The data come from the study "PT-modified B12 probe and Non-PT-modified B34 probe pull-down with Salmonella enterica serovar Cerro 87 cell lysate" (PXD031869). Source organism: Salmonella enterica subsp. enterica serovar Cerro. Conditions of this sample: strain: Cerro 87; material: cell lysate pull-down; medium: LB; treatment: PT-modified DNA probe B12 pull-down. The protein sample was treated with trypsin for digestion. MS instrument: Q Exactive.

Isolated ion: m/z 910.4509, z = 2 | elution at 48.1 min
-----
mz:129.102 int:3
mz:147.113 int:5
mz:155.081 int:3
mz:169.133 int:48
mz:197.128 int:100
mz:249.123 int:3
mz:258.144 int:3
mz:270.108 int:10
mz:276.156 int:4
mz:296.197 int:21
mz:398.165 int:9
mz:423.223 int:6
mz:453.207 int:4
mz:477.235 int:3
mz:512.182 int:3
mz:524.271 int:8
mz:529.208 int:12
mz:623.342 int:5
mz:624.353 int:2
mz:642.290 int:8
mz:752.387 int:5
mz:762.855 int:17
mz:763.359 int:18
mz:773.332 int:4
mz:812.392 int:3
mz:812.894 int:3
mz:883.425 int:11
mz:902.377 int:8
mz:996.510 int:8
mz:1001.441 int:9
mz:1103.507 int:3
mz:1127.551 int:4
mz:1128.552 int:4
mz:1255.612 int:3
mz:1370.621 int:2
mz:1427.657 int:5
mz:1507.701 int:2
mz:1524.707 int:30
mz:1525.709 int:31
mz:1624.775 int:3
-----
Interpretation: PVVPGDQMIMEVTFEK (99%)
Modifications: none
Elemental formula: C81H130N18O25S2
Monoisotopic mass: 1818.8896 Da
Intensity explained: 91%
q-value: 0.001
Measured neutral mass: 1818.887 Da
Order not fixed by the main ion series: P1-V2
Fragment annotation: 129.102 [y1-H2O] | 147.113 [y1] | 155.081 [int. PG] | 169.133 [a2] | 197.128 [b2] | 249.123 [int. TF] | 258.144 [y2-H2O] | 270.108 [int. PGD] | 276.156 [y2] | 296.197 [b3] | 398.165 [int. PGDQ] | 423.223 [y3] | 477.235 [int. EVTF] | 524.271 [y4] | 529.208 [int. PGDQM] | 623.342 [y5] | 642.290 [int. PGDQMI] | 752.387 [y6] | 762.855 [y13 2+] | 763.359 [y13 2+ M+1] | 812.392 [y14 2+] | 812.894 [y14 2+ M+1] | 883.425 [y7] | 996.510 [y8] | 1127.551 [y9] | 1128.552 [y9 M+1] | 1255.612 [y10] | 1370.621 [y11] | 1427.657 [y12] | 1524.707 [y13] | 1525.709 [y13 M+1]